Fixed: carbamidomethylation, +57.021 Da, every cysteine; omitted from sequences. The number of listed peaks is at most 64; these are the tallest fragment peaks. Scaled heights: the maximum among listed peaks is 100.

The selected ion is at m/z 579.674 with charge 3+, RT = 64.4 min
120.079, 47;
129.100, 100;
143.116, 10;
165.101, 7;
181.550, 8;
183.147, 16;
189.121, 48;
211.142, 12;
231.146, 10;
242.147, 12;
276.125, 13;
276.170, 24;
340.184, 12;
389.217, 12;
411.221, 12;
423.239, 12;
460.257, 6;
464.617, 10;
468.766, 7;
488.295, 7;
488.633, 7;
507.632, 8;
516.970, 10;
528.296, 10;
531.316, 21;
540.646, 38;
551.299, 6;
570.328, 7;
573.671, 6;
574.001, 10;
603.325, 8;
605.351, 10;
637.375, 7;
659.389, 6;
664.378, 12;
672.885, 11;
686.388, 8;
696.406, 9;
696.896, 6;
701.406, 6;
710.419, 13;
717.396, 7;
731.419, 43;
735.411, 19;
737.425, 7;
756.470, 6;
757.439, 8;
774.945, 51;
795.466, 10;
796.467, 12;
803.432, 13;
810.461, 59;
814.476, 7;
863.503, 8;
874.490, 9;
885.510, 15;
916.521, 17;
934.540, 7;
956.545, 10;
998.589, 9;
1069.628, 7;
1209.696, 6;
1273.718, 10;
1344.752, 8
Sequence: FKFQLAKFKAPLEAV, probability 99%
Mods: none; Theoretical neutral mass: 1736.0025 Da; Intensity explained: 52%; Bonds covered: 11 of 14; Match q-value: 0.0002; Order taken from the database: F8-A10, P11-L12
Ion assignments: 189.121 (y(2)) | 528.296 (y(5)) | 874.490 (y(8)) | 731.419 (y(13)++) | 795.466 (y(14)++) | 276.170 (b(2)) | 423.239 (b(3)) | 551.299 (b(4)) | 664.378 (b(5)) | 735.411 (b(6)) | 863.503 (b(7)) | 1209.696 (b(10)) | 605.351 (b(10)++) | 710.419 (b(12)++) | 774.945 (b(13)++) | 810.461 (b(14)++) | 717.396 (b(6)-H2O) | 701.406 (b(12)-H2O++) | 573.671 (precursor-H2O+++) | 574.001 (precursor-NH3+++) | 183.147 (PL-CO internal) | 211.142 (PL internal) | 242.147 (QL internal) | 340.184 (PLE internal) | 389.217 (FQL internal) | 411.221 (APLE internal) | 120.079 (imm F)

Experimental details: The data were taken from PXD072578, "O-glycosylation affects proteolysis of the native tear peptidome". Taxon: Homo sapiens. Endogenous (native) tear fluid peptides were profiled to characterise circulating O-glycopeptides and how O-glycan proximity affects proteolytic cleavage. Tear fluid from two individual donors and one pooled sample was analysed label-free without enzymatic digestion. Sample details: material: tear fluid; extract: endogenous peptides (10 kDa filtrate). Prep note: protease digestion skipped. Instrument and fragmentation method: Orbitrap Eclipse, HCD.